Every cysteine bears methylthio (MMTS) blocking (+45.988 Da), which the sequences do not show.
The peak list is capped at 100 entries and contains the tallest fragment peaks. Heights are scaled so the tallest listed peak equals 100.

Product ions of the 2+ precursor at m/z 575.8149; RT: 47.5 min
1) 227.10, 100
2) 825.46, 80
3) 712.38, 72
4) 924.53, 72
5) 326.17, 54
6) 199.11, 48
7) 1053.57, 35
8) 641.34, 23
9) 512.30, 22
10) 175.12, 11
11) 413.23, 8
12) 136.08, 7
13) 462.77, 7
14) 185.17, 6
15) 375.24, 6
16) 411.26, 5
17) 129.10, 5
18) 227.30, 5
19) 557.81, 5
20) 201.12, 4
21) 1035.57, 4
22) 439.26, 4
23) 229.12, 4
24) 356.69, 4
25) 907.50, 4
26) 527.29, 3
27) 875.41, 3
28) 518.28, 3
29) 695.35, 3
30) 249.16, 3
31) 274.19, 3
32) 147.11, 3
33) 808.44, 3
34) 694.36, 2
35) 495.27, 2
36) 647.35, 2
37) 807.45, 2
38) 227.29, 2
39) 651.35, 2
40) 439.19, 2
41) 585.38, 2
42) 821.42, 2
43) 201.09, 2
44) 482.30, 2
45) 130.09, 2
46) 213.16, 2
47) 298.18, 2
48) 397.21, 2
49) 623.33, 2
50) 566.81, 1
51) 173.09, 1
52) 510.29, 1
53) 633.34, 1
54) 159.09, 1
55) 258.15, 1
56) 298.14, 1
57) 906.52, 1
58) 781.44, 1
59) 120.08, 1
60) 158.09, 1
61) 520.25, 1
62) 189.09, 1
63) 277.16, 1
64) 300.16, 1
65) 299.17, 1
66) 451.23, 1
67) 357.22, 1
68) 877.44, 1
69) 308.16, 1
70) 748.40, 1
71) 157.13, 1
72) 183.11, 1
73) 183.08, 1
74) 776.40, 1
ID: PEVIAEHTVR
Probability correct: 0.99
Mods: none
Molecular formula: C50H83N15O16
Monoisotopic mass: 1149.6142 Da
Mass error: +0.9 ppm
Cleavages seen: 9 of 9
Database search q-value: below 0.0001
Precursor neutral mass: 1149.615 Da
Termini: one end was not made by the enzyme
Residues the ladder does not order: none
Fragment ions:
158.09 → y1-NH3+
173.09 → int(AE-CO)
175.12 → y1+
183.08 → int(AE-H2O)
183.11 → int(TV-H2O)
185.17 → int(VI-CO)
199.11 → a2+
201.09 → int(AE)
201.12 → int(TV)
213.16 → int(VI)
227.10 → b2+
229.12 → int(EV)
274.19 → y2+
298.18 → a3+
308.16 → b3-H2O+
326.17 → b3+
356.69 → y6++
357.22 → y3-H2O+
375.24 → y3+
411.26 → a4+
413.23 → y7++
439.19 → int(AEHT)
439.26 → b4+
451.23 → int(IAEH)
462.77 → y8++
482.30 → a5+
495.27 → y4-NH3+
510.29 → b5+
512.30 → y4+
518.28 → y9-H2O++
527.29 → y9++
566.81 → precursor-H2O++
623.33 → y5-H2O+
641.34 → y5+
694.36 → y6-H2O+
695.35 → y6-NH3+
712.38 → y6+
748.40 → a7+
776.40 → b7+
807.45 → y7-H2O+
808.44 → y7-NH3+
825.46 → y7+
877.44 → b8+
906.52 → y8-H2O+
907.50 → y8-NH3+
924.53 → y8+
1035.57 → y9-H2O+
1053.57 → y9+

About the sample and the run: The sample material stems from Arabidopsis thaliana. The digest was prepared with trypsin. Peptides were fragmented with HCD and the spectra were recorded on Orbitrap Exploris 480.